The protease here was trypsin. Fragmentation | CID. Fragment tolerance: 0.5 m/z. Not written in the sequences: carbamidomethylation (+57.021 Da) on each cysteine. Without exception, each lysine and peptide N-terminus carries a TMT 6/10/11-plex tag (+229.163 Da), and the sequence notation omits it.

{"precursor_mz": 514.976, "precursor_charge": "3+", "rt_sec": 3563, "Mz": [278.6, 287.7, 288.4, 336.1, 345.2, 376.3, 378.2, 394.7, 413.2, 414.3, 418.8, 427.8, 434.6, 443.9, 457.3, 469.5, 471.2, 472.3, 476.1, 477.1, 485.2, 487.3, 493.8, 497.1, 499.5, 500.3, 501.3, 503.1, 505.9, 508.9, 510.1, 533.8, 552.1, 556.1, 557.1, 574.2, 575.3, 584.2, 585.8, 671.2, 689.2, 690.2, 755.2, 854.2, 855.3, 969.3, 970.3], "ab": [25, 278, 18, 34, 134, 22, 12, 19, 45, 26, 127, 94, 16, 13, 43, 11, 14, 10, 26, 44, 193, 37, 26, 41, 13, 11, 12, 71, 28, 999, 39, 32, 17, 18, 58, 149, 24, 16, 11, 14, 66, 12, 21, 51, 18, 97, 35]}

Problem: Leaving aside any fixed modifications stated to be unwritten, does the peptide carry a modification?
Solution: None to report.

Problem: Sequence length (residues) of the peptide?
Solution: It has 10 residues.

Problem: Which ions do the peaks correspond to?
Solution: 287.7 = y3^2 | 345.2 = b1 or y4^2 | 376.3 = y1 | 418.8 = b6-18^2 | 427.8 = b6^2 | 476.1 = b7-18^2 | 477.1 = y2 | 485.2 = b7^2 | 493.8 = y7^2 | 508.9 = precursor-18^3 | 533.8 = b8^2 | 574.2 = y3 | 689.2 = y4 | 690.2 = y4 isotope | 755.2 = b5 | 854.2 = b6 | 855.3 = b6 isotope | 969.3 = b7 | 970.3 = b7 isotope

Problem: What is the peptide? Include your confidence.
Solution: DVLPTVDPTK
Assignment confidence: confident, 99%